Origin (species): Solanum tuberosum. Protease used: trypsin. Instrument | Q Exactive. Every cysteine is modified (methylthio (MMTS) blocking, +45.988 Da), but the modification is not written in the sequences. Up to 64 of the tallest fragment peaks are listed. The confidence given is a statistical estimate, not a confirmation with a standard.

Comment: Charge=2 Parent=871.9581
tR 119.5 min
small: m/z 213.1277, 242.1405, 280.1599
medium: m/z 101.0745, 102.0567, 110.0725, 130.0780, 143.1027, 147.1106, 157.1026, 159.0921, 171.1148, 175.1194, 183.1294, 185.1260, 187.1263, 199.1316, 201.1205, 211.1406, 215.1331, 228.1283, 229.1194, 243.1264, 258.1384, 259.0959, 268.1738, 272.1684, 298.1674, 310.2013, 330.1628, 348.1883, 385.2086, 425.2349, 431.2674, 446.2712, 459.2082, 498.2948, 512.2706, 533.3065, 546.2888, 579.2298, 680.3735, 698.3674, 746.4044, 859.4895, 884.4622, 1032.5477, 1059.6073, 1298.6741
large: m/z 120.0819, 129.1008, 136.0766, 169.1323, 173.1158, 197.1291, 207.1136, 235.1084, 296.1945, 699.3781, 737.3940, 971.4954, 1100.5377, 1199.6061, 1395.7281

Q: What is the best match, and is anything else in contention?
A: AYLPVVESFGFSGTLR
Estimated confidence: 0.99

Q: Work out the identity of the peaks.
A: immonium F = 120.08; immonium Y = 136.08; internal PV-CO = 169.13; y1 = 175.12; internal PV = 197.13; a2 = 207.11; internal VE = 229.12; b2 = 235.11; internal PVV = 296.19; b3 = 348.19; y4 = 446.27; internal PVVES = 512.27; y5 = 533.31; y6 = 680.37; y13^2 = 698.37; y7 = 737.39; y8 = 884.46; y9 = 971.50; y10 = 1100.54; y11 = 1199.61; y12 = 1298.67; y13 = 1395.73

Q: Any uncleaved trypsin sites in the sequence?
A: No.